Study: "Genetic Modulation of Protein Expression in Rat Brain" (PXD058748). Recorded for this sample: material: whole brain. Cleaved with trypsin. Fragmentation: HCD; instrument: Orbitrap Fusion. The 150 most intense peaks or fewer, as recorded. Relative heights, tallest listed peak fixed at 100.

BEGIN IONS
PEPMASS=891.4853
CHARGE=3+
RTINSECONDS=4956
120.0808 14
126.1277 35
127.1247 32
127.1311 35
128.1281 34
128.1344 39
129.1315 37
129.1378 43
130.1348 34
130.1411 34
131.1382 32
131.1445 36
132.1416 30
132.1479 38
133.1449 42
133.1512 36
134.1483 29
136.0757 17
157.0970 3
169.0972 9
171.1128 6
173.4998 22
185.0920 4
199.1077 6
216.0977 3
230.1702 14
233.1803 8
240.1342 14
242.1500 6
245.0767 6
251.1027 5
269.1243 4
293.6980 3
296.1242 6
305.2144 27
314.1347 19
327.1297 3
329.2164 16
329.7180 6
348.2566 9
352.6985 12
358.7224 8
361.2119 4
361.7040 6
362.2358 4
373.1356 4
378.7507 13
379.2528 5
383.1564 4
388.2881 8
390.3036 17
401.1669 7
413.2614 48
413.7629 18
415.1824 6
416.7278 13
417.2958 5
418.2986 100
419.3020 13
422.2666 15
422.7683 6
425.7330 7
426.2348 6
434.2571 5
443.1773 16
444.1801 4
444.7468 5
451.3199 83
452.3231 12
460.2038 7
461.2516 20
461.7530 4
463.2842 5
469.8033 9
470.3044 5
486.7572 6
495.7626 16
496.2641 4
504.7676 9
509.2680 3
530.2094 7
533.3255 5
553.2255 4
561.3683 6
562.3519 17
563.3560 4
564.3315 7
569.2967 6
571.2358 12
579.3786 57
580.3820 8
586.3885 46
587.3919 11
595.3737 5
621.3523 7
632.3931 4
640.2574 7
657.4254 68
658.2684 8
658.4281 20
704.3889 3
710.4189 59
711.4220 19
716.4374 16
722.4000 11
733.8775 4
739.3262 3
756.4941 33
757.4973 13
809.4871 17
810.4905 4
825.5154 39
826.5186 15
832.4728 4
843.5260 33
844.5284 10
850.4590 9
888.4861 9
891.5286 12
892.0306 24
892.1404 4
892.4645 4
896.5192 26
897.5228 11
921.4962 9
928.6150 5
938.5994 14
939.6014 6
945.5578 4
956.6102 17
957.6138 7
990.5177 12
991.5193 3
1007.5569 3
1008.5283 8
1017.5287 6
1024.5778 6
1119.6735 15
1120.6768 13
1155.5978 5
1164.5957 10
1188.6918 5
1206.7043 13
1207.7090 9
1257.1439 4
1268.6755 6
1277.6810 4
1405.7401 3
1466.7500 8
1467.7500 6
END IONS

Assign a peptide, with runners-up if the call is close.
(tmtpro)-LPAAVSLYSPTDEQSVMQK(tmtpro)
Confidence in the match: 0.99
Competing matches: none in contention

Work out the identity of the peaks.
126.1277 reporter, 127.1247 reporter, 127.1311 reporter, 128.1281 reporter, 128.1344 reporter, 129.1315 reporter, 129.1378 reporter, 130.1348 reporter, 130.1411 reporter, 131.1382 reporter, 131.1445 reporter, 132.1416 reporter, 132.1479 reporter, 133.1449 reporter, 133.1512 reporter, 134.1483 reporter, 136.0757 immonium Y, 157.0970 SP-CO internal, 169.0972 PA internal, 171.1128 AV internal, 185.0920 SP internal, 199.1077 PT internal, 216.0977 QS internal, 240.1342 PAA internal, 242.1500 AAV internal, 245.0767 DE internal, 251.1027 YS internal, 296.1242 PTD-H2O internal, 305.2144 intact tag, 314.1347 PTD internal, 373.1356 DEQ internal, 390.3036 a1+, 401.1669 SPTD internal, 418.2986 b1+, 419.3020 b1+ isotope, 426.2348 PAAVS internal, 443.1773 PTDE internal, 444.1801 PTDE internal isotope, 451.3199 y1+, 452.3231 y1+ isotope, 561.3683 y2-H2O+, 562.3519 y2-NH3+, 563.3560 y2-NH3+ isotope, 571.2358 PTDEQ internal, 579.3786 y2+, 580.3820 y2+ isotope, 586.3885 b3+, 587.3919 b3+ isotope, 657.4254 b4+, 658.2684 PTDEQS internal, 658.4281 b4+ isotope, 710.4189 y3+, 711.4220 y3+ isotope, 733.8775 y10++, 756.4941 b5+, 757.4973 b5+ isotope, 809.4871 y4+, 810.4905 y4+ isotope, 825.5154 b6-H2O+, 826.5186 b6-H2O+ isotope, 843.5260 b6+, 844.5284 b6+ isotope, 896.5192 y5+, 897.5228 y5+ isotope, 928.6150 a7+, 938.5994 b7-H2O+, 939.6014 b7-H2O+ isotope, 956.6102 b7+, 957.6138 b7+ isotope, 1007.5569 y6-NH3+, 1024.5778 y6+, 1119.6735 b8+, 1120.6768 b8+ isotope, 1188.6918 b9-H2O+, 1206.7043 b9+, 1207.7090 b9+ isotope, 1466.7500 y10+, 1467.7500 y10+ isotope
Probable co-eluting peptide: (tmtpro)-GTTGTQASFLQLFEGDHQK(tmtpro) (3+, m/z 891.81): 463.2842 b2+, 564.3315 b3+, 621.3523 b4+, 716.4374 y3+, 722.4000 b5+, 850.4590 b6+, 888.4861 y5+, 921.4962 b7+, 1008.5283 b8+, 1017.5287 y6+, 1155.5978 b9+, 1164.5957 y7+, 1268.6755 b10+, 1277.6810 y8+, 1405.7401 y9+